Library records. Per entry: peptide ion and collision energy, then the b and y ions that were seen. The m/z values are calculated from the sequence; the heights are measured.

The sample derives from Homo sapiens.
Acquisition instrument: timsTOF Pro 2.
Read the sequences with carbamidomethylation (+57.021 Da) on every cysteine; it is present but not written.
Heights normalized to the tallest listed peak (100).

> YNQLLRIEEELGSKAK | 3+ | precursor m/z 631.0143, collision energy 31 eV
406.172 51 b3+
490.298 23 y5+
644.830 35 b10++
686.893 52 y12++
732.425 26 y7+
743.435 68 y13++
807.465 100 y14++
861.468 67 y8+
864.486 38 y15++
1288.653 46 b10+

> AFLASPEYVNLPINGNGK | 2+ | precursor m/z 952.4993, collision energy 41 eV
332.197 66 b3+
375.199 66 y4+
403.234 66 b4+
489.242 61 y5+
490.266 48 b5+
699.378 100 y7+
716.361 35 b7+
812.462 41 y8+
879.425 48 b8+
926.505 69 y9+
978.493 51 b9+
1025.574 62 y10+
1414.733 35 y13+
1415.757 20 b13+
1572.802 72 y15+

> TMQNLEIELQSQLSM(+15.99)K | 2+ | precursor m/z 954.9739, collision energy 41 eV
233.095 35 b2+
294.148 100 y2+
361.154 43 b3+
381.180 66 y3+
475.197 50 b4+
494.264 47 y4+
588.281 65 b5+
622.323 48 y5+
709.355 56 y6+
717.324 83 b6+
830.408 77 b7+
837.413 42 y7+
950.498 51 y8+
959.450 36 b8+
1072.534 43 b9+
1079.540 53 y9+
1192.624 6 y10+
1200.593 38 b10+
1287.625 22 b11+
1321.667 14 y11+
1415.683 58 b12+
1548.794 43 y13+
1615.800 36 b14+

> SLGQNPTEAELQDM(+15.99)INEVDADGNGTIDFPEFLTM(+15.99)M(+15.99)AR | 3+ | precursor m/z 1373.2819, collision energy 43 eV
386.203 80 b4+
393.191 24 y3+
540.227 42 y4+
637.799 86 y10++
641.275 100 y5+
754.359 65 y6+
827.389 60 b8+
898.427 53 b9+
901.427 54 y7+
916.421 37 y16++
1027.469 72 b10+
1116.501 56 y20++
1127.522 79 y9+
1238.044 13 y22++
1274.591 11 y10+
1425.617 46 y25++
1643.758 20 b15+

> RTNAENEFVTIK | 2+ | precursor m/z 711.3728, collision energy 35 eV
258.156 8 b2+
260.197 23 y2+
361.245 47 y3+
372.199 3 b3+
443.236 13 b4+
460.313 18 y4+
572.279 18 b5+
607.381 21 y5+
686.322 29 b6+
736.424 10 y6+
815.364 100 b7+
850.467 6 y7+
962.433 43 b8+
979.509 5 y8+
1050.547 5 y9+
1061.501 61 b9+
1162.549 58 b10+
1164.589 8 y10+
1265.637 4 y11+
1275.633 22 b11+

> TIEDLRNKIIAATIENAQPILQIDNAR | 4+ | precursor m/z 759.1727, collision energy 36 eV
344.182 29 b3+
360.199 5 y3+
475.226 46 y4+
520.298 92 y9++
584.328 37 y10++
588.310 33 y5+
598.854 43 b10++
716.369 100 y6+
720.414 32 b13++
728.394 58 b6+
776.956 38 b14++
829.453 77 y7+
841.478 32 b15++
842.437 27 b7+
898.499 38 b16++
934.018 49 b17++
942.537 21 y8+
998.047 90 b18++
1032.576 47 y19++
1039.589 80 y9+
1103.115 28 b20++
1338.774 19 b12+
1439.822 17 b13+

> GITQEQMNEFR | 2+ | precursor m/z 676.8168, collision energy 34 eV
322.187 41 y2+
400.219 39 b4+
451.230 42 y3+
529.262 41 b5+
565.273 77 y4+
657.320 40 b6+
696.313 100 y5+
788.361 30 b7+
824.372 99 y6+
902.404 26 b8+
953.415 53 y7+
1031.446 50 b9+
1081.473 44 y8+
1178.515 28 b10+
1182.521 55 y9+

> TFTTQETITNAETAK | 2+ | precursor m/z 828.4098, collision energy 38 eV
249.123 33 b2+
319.198 19 y3+
350.171 39 b3+
448.240 40 y4+
451.219 51 b4+
519.277 50 y5+
579.277 67 b5+
633.320 22 y6+
708.320 62 b6+
734.368 100 y7+
809.368 67 b7+
847.452 79 y8+
922.452 41 b8+
948.500 68 y9+
1023.499 40 b9+
1077.542 58 y10+
1137.542 22 b10+
1205.601 47 y11+
1208.579 31 b11+
1306.649 30 y12+
1337.622 25 b12+
1407.696 49 y13+

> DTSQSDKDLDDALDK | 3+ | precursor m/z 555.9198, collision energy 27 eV
217.082 25 b2+
262.140 8 y2+
338.661 45 y6++
375.224 44 y3+
439.180 32 b8++
446.261 20 y4+
452.717 26 y8++
516.764 15 y9++
519.205 39 b5+
553.236 20 b10++
561.288 21 y5+
574.278 27 y10++
617.794 37 y11++
676.315 31 y6+
681.823 32 y12++
725.339 100 y13++
760.323 24 b14++
762.326 32 b7+
775.863 14 y14++
789.399 4 y7+
877.353 14 b8+
904.426 24 y8+
1105.464 12 b10+
1234.580 8 y11+